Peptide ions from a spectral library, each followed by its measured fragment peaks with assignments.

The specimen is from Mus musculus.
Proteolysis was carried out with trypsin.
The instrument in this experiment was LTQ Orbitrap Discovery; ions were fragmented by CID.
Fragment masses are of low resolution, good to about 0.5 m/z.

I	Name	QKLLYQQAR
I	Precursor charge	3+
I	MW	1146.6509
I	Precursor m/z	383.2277
m/z              интенсивность    отнесение
==================================================
129.11           0.026
136.13           0.113            imm Y
175.10           0.125            y1
178.85           0.026
219.41           0.062
230.48           0.025
234.43           0.048
235.41           0.037
239.23           0.051
242.50           0.082            b4^2
243.13           0.037
246.15           0.148            y2
251.80           0.035
254.64           0.022
278.35           0.040
292.21           0.030
296.95           0.027
300.84           0.566
303.51           0.023
305.14           0.453
309.67           0.067
311.12           0.034
314.62           0.050
315.40           0.022
322.57           0.066
323.59           0.095            b5^2
324.72           0.091
333.07           0.091            y5^2
334.83           0.029
339.27           0.073
340.32           0.032
344.09           0.025
352.43           0.026
356.22           0.340            y3-18
357.24           0.167
434.41           0.062
437.75           0.030
443.05           0.053
458.21           0.244
458.92           0.086
465.42           0.067
466.35           0.234
467.36           0.058
468.23           0.056
485.33           0.270            y4-17
486.72           0.036
502.33           0.319            y4
503.37           0.038            y4 iso1
505.70           0.025
510.83           0.067
513.65           0.025
514.81           0.025
516.43           0.024
548.28           0.023
557.37           0.048
566.02           1.000
567.18           0.042
576.40           0.111
593.57           0.043
628.32           0.045
629.37           0.090            b5-17
630.48           0.044            b5-17 iso1
648.28           0.030
665.36           0.028            y5
//
Confidence in the match: very strong

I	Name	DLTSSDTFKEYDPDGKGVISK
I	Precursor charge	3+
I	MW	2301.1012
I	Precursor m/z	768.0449
m/z              интенсивность    отнесение
==================================================
344.90           0.049
381.31           0.072
398.79           0.064
409.48           0.041
441.83           0.081
451.03           0.461            y9^2
503.64           0.042
590.15           0.129            y11^2
625.51           0.048
644.24           0.037            b11^2
657.72           0.038
658.75           0.105
666.96           0.052
671.59           0.040
674.73           0.034
686.50           0.109
688.24           0.199            y7
689.29           0.035            y7 iso1
691.93           0.243            y19^3
692.59           0.052
700.03           0.034
718.55           0.058            y13^2
729.76           0.050            y20^3
730.45           0.080
732.83           0.038
736.67           0.065
783.42           0.102
818.23           0.040
842.29           0.151            y15^2
843.14           0.148
891.59           0.035
899.80           0.173            y16^2
900.59           0.400            b16^2 or y9
901.37           0.093
920.80           0.048
943.65           0.241            y17^2
951.38           0.038
955.87           0.054
960.80           0.049
978.16           0.282
978.92           0.037
987.12           0.558            y18^2
987.96           0.286
1011.13          0.065
1015.48          0.073            y10
1026.80          0.057
1028.74          0.193            y19-18^2 or y19-17^2
1029.44          0.049
1037.69          1.000            y19^2
1038.35          0.431
1073.24          0.061
1106.48          0.043            b10-18
1124.55          0.035            b10
1125.89          0.049
1174.45          0.131
1175.10          0.035
1179.54          0.039
1287.40          0.035            b11
1386.54          0.095
1402.45          0.382            b12
1403.19          0.135
1470.85          0.033
1566.51          0.061
1643.51          0.034
//
Confidence in the match: very strong

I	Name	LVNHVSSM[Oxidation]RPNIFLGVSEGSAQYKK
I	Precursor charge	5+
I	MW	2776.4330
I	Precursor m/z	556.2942
m/z              интенсивность    отнесение
==================================================
326.92           0.075
354.10           0.035
385.40           0.051
386.93           0.070
422.77           0.039
441.69           0.053
446.32           0.062
449.14           0.091
455.62           0.046
466.56           0.039
472.06           0.051
485.54           0.043
486.53           0.047
499.34           0.296            y9^2
508.47           0.042
514.45           0.040
520.84           0.043
525.07           0.063
526.03           0.045
528.66           0.044
569.37           0.044
577.33           0.608            y11^2
578.04           0.087
608.95           0.078
610.07           0.040
626.40           0.266
627.76           0.075
633.83           0.546            y12^2
634.56           0.224
635.79           0.051
637.78           0.207
642.22           1.000
643.23           0.035
650.29           0.087            b6
651.21           0.040            b6 iso1
660.31           0.045
662.55           0.047
664.56           0.041
666.95           0.206
668.91           0.038
674.61           0.040
680.29           0.036
682.90           0.851            b12^2
683.57           0.278
698.52           0.081            y13-18^2
704.53           0.043
707.36           0.100            y13^2 or y6-17
708.20           0.050
710.17           0.049
718.14           0.040
726.39           0.066
727.21           0.056
739.12           0.251            y20^3
740.29           0.040
748.75           0.035
750.86           0.045
756.54           0.636            b13^2
757.55           0.041
769.24           0.052
772.08           0.042
781.69           0.037
813.10           0.127            b14^2
841.57           0.203            b15^2
882.39           0.113            b16-17^2 or b16-18^2
//
Confidence in the match: very strong

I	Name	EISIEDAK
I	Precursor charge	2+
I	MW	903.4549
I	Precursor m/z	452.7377
m/z              интенсивность    отнесение
==================================================
155.18           0.026
173.04           0.023
197.09           0.068
207.46           0.037
215.38           0.070
218.24           0.047            y2
236.95           0.046
243.11           0.064            b2
247.88           0.026
253.22           0.029
269.36           0.048
280.17           0.027
283.46           0.036
290.22           0.032
292.11           0.027
307.66           0.049
312.06           0.047
331.85           0.132            y6^2
333.27           0.177            y3
335.03           0.039
338.58           0.030
354.94           0.052
361.00           0.035
373.02           0.032
374.04           0.034
378.98           0.092
389.49           0.032
391.92           0.032
395.96           0.073
397.01           0.142
397.71           0.031
398.49           0.039
399.15           0.128
405.05           0.021
406.94           0.510
408.60           0.048
409.33           0.031
410.40           0.067
414.48           0.037
416.42           0.238
417.20           0.136
419.76           0.040
423.22           0.041
425.00           0.176
426.06           0.029
444.47           0.032
462.31           1.000            y4
535.20           0.030
541.28           0.048
548.34           0.022
553.98           0.133
559.51           0.049
568.21           0.051
575.48           0.156            y5
578.40           0.042
579.39           0.027
592.91           0.061
640.65           0.026
644.35           0.050            y6-18
645.41           0.026
662.22           0.257            y6
687.31           0.029            b6
722.23           0.038
740.02           0.044
//
Confidence in the match: very strong

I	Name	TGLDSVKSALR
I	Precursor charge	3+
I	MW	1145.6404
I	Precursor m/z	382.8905
m/z              интенсивность    отнесение
==================================================
129.13           0.015
131.10           0.015
159.09           0.109            b2
160.25           0.013
204.95           0.011
225.24           0.015
254.22           0.015
257.16           0.011
279.40           0.011
288.04           0.021
299.85           0.011
302.60           0.022
305.11           0.610
307.19           0.012
319.22           0.010
321.73           0.028
322.90           0.027
324.20           0.013
327.24           0.026
328.20           0.011
345.27           0.026
346.63           0.044
347.46           0.010
354.11           0.018
356.37           0.025
385.27           0.013
417.47           0.013
428.40           0.027            y4-18
438.36           0.252            y8^2
446.46           0.107            y4
447.40           0.028            y4 iso1
458.18           0.011
473.53           0.015
485.73           0.046
494.78           0.679            y9^2
495.41           0.171
511.17           0.023
514.81           0.020
523.44           1.000            y10^2
525.53           0.027
527.90           0.012
572.56           0.010
574.50           0.048            y5
575.37           0.017            y5 iso1
760.55           0.014
839.59           0.011
//
Confidence in the match: very strong